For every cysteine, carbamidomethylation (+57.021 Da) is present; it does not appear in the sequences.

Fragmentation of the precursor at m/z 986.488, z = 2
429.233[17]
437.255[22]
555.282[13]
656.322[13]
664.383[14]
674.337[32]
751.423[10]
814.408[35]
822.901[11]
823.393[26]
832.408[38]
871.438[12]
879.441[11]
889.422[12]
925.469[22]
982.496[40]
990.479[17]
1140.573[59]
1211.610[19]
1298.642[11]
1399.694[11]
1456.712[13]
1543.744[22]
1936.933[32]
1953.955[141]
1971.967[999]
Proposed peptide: VDITSGTSAGTGSSSGAVYVR (confidence 99%)
Chemical formula: C81H134N24O33
Share of listed intensity explained: 87%
Bond coverage: 14 of 20
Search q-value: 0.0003
Order taken from the database: V1-D2, G16-V18, Y19-R21
Fragment matches: 429.233 is b4; 437.255 is y3; 555.282 is b6-H2O; 656.322 is b7-H2O; 664.383 is y6; 674.337 is b7; 751.423 is y7; 814.408 is b9-H2O; 822.901 is y18 2+; 832.408 is b9; 879.441 is y19 2+; 889.422 is b10; 925.469 is y9; 982.496 is y10; 990.479 is b11; 1140.573 is y12; 1211.610 is y13; 1298.642 is y14; 1399.694 is y15; 1456.712 is y16; 1543.744 is y17; 1971.967 is precursor

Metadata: The biological material was derived from Phytophthora nicotianae. Conditions of this sample: material: zoospore cell body membrane fraction; time: zoospore stage; medium: V8 liquid medium, then 2% water agar for 7 days, zoospores released in water; extract: membrane-enriched (Mem-PER), SDS-PAGE gel band in-gel tryptic digest. Proteolysis was carried out with trypsin. The measurements were made on timsTOF Pro.